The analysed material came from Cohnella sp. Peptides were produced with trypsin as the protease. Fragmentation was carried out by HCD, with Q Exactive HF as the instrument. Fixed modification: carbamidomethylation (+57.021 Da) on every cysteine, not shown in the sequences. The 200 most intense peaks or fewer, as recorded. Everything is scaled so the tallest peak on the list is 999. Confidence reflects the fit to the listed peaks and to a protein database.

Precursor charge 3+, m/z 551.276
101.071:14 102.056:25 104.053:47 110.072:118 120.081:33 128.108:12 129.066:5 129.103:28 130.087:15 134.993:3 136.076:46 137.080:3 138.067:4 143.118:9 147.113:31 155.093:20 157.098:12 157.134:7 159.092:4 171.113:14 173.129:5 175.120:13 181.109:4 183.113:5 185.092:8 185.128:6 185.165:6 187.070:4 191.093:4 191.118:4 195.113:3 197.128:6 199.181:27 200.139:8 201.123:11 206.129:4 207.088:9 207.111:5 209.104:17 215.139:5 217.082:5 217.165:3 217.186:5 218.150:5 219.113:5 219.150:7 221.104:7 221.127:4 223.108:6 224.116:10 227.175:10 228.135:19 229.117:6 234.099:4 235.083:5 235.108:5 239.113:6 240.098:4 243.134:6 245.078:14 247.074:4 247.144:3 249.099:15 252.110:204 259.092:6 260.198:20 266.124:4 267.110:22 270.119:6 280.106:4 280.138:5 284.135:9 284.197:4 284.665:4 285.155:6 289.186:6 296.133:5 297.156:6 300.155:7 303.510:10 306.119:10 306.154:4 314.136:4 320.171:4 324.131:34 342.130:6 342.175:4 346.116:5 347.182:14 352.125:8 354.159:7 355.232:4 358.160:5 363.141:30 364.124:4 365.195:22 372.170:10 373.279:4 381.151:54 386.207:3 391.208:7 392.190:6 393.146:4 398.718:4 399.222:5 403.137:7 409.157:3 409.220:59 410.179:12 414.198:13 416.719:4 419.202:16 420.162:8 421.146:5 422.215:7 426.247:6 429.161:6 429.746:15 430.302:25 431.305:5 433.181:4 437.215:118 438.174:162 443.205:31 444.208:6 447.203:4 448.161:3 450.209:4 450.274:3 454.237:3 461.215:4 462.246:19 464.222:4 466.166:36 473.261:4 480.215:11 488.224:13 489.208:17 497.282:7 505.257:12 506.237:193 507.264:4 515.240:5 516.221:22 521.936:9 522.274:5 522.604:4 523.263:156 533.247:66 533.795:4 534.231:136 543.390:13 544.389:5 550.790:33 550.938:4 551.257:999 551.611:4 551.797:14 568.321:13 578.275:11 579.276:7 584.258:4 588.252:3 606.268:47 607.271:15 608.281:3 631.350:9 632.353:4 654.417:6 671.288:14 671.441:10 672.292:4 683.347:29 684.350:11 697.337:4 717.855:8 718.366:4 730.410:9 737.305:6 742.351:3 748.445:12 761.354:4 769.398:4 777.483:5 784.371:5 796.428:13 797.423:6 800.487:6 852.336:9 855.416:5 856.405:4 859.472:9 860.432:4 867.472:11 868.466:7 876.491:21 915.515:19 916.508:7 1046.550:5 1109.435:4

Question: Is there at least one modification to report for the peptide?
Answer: No modification to report.

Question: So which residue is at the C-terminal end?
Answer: K = lysine.

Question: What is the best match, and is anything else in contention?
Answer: HAYAYMDEQIGLLK - 0.99

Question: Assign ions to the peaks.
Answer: 147.11 (y1), 260.20 (y2), 373.28 (y3), 430.30 (y4), 543.39 (y5), 671.44 (y6), 800.49 (y7), 915.52 (y8), 1046.55 (y9), 209.10 (b2), 372.17 (b3), 443.21 (b4), 606.27 (b5), 737.31 (b6), 852.34 (b7), 1109.44 (b9), 129.10 (y1-H2O), 130.09 (y1-NH3), 654.42 (y6-NH3), 191.09 (b2-H2O), 354.16 (b3-H2O), 588.25 (b5-H2O), 181.11 (a2), 578.28 (a5), 101.07 (Imm-Q), 102.06 (Imm-E), 104.05 (Imm-M), 110.07 (Imm-H), 136.08 (Imm-Y), 137.08 (Imm-Y isotope), 431.31 (y4 isotope), 444.21 (b4 isotope), 544.39 (y5 isotope), 579.28 (a5 isotope), 607.27 (b5 isotope)

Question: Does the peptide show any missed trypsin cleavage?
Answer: There are none.